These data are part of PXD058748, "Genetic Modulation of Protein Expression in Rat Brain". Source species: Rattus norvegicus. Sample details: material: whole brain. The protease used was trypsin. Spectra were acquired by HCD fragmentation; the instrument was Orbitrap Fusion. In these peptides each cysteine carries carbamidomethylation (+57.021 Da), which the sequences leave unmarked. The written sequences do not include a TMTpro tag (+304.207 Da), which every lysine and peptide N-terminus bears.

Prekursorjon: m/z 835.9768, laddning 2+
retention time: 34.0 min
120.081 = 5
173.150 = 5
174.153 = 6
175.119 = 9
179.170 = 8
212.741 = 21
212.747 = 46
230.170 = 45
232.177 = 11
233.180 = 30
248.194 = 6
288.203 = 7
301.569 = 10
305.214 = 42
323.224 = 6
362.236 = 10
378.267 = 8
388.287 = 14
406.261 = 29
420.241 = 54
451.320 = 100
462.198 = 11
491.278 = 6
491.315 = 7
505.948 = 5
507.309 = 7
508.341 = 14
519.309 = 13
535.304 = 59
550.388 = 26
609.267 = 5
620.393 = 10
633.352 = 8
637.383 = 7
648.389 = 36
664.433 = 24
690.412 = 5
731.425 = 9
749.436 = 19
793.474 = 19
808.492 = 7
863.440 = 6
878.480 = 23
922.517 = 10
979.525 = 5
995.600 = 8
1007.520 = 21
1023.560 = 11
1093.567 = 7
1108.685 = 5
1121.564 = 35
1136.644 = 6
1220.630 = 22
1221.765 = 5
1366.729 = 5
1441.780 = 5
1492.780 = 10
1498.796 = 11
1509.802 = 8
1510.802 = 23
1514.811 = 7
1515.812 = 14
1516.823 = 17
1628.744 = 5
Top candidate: TIETEENVK
ID confidence: toss-up, 40%
Other possibilities: TIETEEVNK (long shot, 25%); TEITEEVNK (long shot, 5%)
Neutral mass: 1669.939 Da
Peak assignments (best match): tag ion 305.214, a1 378.267, b1 406.261, y1 451.320, y2 550.388, a3 620.393, y8++ 633.352, b3 648.389, y3 664.433, b4-H2O 731.425, b4 749.436, y4 793.474, b5 878.480, y5 922.517, a6 979.525, b6 1007.520, y6 1023.560, a7 1093.567, b7 1121.564, b8 1220.630